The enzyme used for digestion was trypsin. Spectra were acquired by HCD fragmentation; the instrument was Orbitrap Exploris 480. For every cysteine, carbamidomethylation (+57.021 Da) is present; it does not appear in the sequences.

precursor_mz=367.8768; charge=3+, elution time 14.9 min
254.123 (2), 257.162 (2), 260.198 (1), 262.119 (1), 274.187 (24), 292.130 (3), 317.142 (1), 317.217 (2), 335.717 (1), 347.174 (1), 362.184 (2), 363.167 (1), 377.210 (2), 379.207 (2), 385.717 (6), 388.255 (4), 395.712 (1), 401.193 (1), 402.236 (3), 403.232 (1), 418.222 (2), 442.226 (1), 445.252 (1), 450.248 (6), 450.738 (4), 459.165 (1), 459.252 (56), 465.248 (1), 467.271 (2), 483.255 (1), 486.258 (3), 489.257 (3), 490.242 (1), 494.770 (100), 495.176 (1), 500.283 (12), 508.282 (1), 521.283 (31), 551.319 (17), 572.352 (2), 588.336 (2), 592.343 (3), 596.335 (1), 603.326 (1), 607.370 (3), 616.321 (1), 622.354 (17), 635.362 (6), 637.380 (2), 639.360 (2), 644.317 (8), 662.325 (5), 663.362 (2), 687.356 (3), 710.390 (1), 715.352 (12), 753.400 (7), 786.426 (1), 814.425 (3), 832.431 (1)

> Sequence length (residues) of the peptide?
9 residues in total.

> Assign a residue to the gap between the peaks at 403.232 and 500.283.
Here the gap is 97.051, a match for proline (P) with its residue mass of 97.053.

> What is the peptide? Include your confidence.
IAFNRPEVR (very high, 99%)

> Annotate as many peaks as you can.
y8++ = 494.77, y7++ = 459.25, y2 = 274.19, y4 = 500.28, y6-NH3 = 753.40, y6++ = 385.72, y7-H2O++ = 450.25, y7-NH3++ = 450.74, y8-NH3++ = 486.26, AFNR internal = 489.26, y5-NH3 = 639.36, FNR internal = 418.22, y2-NH3 = 257.16, y3 = 403.23, FN internal = 262.12, y4-NH3 = 483.26

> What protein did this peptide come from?
1,4-dihydroxy-2-naphthoyl-CoA synthase (menB, A0A4Y6B1Y3), residues 35 to 43.

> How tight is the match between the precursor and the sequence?
Error in ppm: -0.5 (calculated m/z 367.8770).

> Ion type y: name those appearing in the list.
y2, y3, y4, y6, y7 and y8.

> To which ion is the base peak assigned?
Identity of m/z 494.770: y8++ - the last 8 residues (AFNRPEVR), charge 2+.